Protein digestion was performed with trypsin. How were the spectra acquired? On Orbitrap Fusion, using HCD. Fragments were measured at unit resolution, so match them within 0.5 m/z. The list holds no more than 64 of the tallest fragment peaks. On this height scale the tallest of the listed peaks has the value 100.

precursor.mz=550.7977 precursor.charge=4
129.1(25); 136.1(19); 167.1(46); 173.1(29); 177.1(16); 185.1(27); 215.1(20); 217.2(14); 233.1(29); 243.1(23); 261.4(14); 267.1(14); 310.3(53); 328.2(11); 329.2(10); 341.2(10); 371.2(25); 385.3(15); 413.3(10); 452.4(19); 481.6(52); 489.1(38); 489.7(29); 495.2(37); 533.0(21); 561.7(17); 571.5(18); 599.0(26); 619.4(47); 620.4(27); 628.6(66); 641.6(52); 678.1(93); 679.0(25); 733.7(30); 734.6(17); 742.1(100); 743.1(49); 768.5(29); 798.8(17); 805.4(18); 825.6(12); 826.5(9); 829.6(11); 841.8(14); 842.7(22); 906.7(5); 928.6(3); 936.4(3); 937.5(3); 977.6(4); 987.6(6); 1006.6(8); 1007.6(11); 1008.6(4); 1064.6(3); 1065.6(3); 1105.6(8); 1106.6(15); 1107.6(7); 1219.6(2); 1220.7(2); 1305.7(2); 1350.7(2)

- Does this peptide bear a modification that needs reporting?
  The answer is no.

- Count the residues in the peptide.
  19 residues.

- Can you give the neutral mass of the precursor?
  The calculation (m/z − 1.00728) × 4 returns 2199.162 Da.

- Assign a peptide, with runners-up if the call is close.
  * EMQESIQVNGRVPLPHIPR - very strong

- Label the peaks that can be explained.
  233.1 is a2, 243.1 is b2-H2O, 310.3 is y5^2+, 371.2 is b3-H2O, 385.3 is y3, 452.4 is y12^3+, 495.2 is y13^3+, 533.0 is y14^3+, 561.7 is y15^3+, 571.5 is y10^2+, 619.4 is y5, 628.6 is y11^2+, 678.1 is y12^2+, 742.1 is y13^2+, 798.8 is y14^2+, 829.6 is y7, 841.8 is y15^2+, 906.7 is y16^2+, 928.6 is y8